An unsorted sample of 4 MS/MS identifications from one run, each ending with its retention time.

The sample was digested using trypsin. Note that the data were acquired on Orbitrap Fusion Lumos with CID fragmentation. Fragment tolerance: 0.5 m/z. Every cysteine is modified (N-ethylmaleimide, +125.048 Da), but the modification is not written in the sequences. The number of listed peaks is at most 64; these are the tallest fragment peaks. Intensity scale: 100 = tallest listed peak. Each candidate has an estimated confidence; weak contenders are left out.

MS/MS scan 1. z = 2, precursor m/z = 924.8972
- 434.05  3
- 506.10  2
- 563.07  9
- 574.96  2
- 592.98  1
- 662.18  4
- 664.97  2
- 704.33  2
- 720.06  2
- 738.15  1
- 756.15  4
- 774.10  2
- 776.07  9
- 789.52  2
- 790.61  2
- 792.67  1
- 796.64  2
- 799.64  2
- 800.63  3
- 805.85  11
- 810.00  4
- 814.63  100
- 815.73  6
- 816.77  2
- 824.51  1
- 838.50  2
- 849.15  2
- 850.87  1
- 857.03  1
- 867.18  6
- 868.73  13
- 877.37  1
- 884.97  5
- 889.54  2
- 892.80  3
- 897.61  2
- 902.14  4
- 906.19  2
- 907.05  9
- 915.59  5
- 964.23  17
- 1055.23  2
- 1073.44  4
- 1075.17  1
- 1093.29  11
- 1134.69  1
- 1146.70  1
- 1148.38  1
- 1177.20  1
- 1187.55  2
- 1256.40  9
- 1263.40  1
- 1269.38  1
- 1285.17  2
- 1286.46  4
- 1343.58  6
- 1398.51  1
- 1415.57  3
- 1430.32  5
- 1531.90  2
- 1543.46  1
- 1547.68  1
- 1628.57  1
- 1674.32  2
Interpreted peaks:
m/z 434.05: y3
m/z 563.07: y4
m/z 662.18: y5
m/z 776.07: y6
m/z 907.05: y7
m/z 964.23: y8
m/z 1093.29: y9
m/z 1256.40: y10
m/z 1343.58: y11
m/z 1430.32: y12
m/z 814.63: y14++
m/z 506.10: b5
m/z 756.15: b7
m/z 884.97: b8
m/z 1073.44: b10
m/z 1286.46: b12
m/z 1415.57: b13
m/z 805.85: y14-H2O++
m/z 867.18: b8-H2O
m/z 1055.23: b10-H2O
m/z 915.59: precursor-H2O++
Possible peptides:
1) GYPTSSYEGMNVEQMR - 0.99
Eluted at 48.9 min

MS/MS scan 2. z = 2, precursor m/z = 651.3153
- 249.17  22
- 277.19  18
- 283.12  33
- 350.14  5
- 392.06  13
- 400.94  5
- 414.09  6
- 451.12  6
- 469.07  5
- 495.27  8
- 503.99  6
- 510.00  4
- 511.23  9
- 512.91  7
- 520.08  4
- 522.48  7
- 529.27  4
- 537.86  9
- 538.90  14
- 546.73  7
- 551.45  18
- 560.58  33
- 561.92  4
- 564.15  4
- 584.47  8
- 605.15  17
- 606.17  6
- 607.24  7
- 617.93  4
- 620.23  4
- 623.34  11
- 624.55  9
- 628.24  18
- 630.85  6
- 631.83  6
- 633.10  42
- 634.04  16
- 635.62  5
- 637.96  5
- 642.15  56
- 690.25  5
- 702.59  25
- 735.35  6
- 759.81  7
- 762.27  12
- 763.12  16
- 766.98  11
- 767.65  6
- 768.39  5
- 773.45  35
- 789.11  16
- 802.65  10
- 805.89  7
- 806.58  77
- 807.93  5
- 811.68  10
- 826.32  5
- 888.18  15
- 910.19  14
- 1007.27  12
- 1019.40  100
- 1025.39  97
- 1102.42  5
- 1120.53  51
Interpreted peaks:
m/z 283.12: y2
m/z 414.09: y3
m/z 763.12: y6
m/z 910.19: y7
m/z 1025.39: y8
m/z 277.19: b2
m/z 392.06: b3
m/z 538.90: b4
m/z 789.11: b6
m/z 888.18: b7
m/z 1019.40: b8
m/z 1120.53: b9
m/z 1007.27: y8-H2O
m/z 1102.42: b9-H2O
m/z 249.17: a2
m/z 511.23: a4
m/z 560.58: b9++ or y9-H2O++
m/z 642.15: precursor-H2O++
Possible peptides:
1) YLDFIHVMTY - 0.99
Eluted at 109.6 min

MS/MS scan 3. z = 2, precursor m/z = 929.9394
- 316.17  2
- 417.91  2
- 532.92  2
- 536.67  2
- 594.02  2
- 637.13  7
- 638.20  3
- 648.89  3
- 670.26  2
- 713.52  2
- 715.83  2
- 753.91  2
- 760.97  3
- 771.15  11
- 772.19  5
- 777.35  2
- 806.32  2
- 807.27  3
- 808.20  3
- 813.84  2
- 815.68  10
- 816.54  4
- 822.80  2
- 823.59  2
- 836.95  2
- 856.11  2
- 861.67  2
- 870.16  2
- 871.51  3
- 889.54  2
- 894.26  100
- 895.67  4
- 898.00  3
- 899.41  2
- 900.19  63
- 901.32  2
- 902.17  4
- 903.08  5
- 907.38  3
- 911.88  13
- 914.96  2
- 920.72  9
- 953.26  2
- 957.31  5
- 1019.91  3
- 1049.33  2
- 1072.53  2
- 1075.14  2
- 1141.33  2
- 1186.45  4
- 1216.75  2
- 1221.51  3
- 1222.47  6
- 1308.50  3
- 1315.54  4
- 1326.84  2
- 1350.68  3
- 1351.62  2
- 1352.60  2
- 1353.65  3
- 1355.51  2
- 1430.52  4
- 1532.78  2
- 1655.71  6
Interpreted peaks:
m/z 670.26: y6
m/z 771.15: y7
m/z 957.31: y9
m/z 536.67: y10++
m/z 1186.45: y11
m/z 1315.54: y12
m/z 1430.52: y13
m/z 715.83: y13++
m/z 815.68: y15++
m/z 902.17: b8
m/z 1655.71: b15
m/z 1308.50: b12-H2O
m/z 920.72: precursor-H2O++
m/z 772.19: y7 isotope
Possible peptides:
1) EVSLDENDSVTHDTIGK - 0.99
Eluted at 64.5 min

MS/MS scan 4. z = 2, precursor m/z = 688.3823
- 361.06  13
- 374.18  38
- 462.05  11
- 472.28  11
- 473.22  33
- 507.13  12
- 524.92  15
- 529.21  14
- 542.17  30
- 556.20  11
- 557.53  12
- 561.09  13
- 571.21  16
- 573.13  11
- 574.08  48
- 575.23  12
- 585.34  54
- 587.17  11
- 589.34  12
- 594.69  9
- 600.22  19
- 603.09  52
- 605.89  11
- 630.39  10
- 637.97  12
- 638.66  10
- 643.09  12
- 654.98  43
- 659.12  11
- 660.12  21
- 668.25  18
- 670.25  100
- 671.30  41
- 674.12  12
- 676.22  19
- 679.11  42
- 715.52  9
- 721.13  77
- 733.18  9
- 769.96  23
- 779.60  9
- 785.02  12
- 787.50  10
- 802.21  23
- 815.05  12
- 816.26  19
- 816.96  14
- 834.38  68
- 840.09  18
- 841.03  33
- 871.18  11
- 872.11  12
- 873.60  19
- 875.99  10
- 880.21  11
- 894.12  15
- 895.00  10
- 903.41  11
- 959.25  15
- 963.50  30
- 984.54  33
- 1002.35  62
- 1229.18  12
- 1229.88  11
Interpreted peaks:
m/z 374.18: y3
m/z 473.22: y4
m/z 574.08: y5
m/z 721.13: y6
m/z 361.06: y6++
m/z 834.38: y7
m/z 963.50: y8
m/z 603.09: y10++
m/z 542.17: b5
m/z 654.98: b6
m/z 802.21: b7
m/z 903.41: b8
m/z 1002.35: b9
m/z 556.20: y5-H2O
m/z 679.11: precursor-H2O++
m/z 575.23: y5 isotope
Possible peptides:
1) GLNQEIFTVNIK - 0.99
Eluted at 76.4 min